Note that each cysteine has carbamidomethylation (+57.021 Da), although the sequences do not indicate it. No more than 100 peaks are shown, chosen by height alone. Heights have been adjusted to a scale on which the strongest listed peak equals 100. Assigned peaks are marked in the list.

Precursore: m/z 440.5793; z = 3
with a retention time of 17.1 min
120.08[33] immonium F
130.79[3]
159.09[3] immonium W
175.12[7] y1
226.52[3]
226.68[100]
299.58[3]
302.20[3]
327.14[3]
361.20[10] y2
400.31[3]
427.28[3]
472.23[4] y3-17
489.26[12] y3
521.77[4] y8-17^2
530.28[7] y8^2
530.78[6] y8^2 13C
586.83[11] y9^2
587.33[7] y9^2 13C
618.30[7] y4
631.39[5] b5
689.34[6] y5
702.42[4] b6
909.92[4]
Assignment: FLRLTAEQWR
Reliability: near certain
Lower-ranked matches: n/a
Precursor mass error: +1.1 ppm
Bond coverage: 7 of 9
Specificity: one end was not made by the enzyme

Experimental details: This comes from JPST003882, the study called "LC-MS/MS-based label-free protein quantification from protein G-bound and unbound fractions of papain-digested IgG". The sample was obtained from Rattus rattus. Rat serum IgG was purified on protein G, digested with papain, and the digest was separated again on protein G into bound and unbound fractions. Label-free proteomics of the two fractions identified which IgG regions (Fab or Fc) bind protein G in rat. Protein cleavage by trypsin. Fragment ions were generated by HCD.